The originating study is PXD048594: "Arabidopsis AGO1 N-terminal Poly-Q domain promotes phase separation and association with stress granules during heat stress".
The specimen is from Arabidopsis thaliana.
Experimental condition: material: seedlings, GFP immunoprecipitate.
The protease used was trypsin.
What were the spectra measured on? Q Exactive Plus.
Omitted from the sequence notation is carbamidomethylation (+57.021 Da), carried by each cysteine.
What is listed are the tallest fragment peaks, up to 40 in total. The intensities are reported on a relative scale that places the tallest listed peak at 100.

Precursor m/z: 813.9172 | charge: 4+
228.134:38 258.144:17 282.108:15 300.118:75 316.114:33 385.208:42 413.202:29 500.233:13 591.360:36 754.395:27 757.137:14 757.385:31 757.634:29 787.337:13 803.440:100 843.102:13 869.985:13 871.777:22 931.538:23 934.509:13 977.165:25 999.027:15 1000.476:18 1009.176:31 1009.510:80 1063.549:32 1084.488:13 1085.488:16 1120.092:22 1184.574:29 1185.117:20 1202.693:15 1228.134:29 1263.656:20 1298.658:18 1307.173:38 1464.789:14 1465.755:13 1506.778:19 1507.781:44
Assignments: b2 = 228.134, internal-PSD-H2O = 282.108, internal-PSD = 300.118, internal-LPSD = 413.202, internal-PSDIS = 500.233, y5 = 591.360, y27⁴⁺ = 757.137, y27⁴⁺+i = 757.385, y27⁴⁺+2i = 757.634, y7 = 803.440, y15²⁺ = 869.985, y23³⁺ = 871.777, y8 = 931.538, y16²⁺ = 934.509, y17²⁺ = 999.027, y27³⁺ = 1009.176, y27³⁺+i = 1009.510, y18²⁺ = 1063.549, y19²⁺ = 1120.092, y11 = 1202.693, y21²⁺ = 1228.134, y22²⁺ = 1263.656, y23-NH3²⁺ = 1298.658, y23²⁺ = 1307.173
Best match: NLPSDISASEIEEEFKNFGTIKPDGVFLR
Reliability: 0.90
Mods: none | Calculated mass: 3251.6350 Da | Cleavages seen: 13 of 28 | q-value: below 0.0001 | Neutral mass: 3251.640 Da